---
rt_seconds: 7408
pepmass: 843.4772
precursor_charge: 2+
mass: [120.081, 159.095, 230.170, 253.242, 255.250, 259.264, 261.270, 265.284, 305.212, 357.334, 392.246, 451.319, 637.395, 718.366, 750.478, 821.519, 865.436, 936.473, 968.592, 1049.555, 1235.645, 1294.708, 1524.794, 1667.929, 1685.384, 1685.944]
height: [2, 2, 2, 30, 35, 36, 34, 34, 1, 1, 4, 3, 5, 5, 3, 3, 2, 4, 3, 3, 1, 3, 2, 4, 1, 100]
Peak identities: 120.081: F immonium, 305.212: whole tag, 392.246: b1, 451.319: y1, 637.395: y2, 718.366: b4, 750.478: y3, 821.519: y4, 865.436: b5, 936.473: b6, 968.592: y5, 1049.555: b7, 1235.645: b8, 1294.708: y8, 1685.944: precursor
Interpretation: (tmtpro)-SPNDFALWK(tmtpro) (90%)
Mods: a TMTpro tag on the N-terminus and a TMTpro tag on K9
Chemical formula: C67[13C]14H122N14[15N]4O20
Calculated mass: 1684.9434 Da
Bonds covered: 6 of 8
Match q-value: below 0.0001
Measured neutral mass: 1684.940 Da

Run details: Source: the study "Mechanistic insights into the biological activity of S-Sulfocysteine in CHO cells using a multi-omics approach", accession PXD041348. Taxon: Cricetulus griseus. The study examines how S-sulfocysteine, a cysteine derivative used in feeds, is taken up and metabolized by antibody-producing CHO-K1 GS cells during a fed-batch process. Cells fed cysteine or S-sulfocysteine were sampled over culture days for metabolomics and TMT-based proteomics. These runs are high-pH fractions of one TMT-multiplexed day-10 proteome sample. Conditions of this sample: run type: fraction series; strain: CHO-K1 GS; material: cells; extract: tryptic peptides, high pH reversed-phase fraction; fraction: fraction 4. Digest: trypsin. Spectra from timsTOF Pro.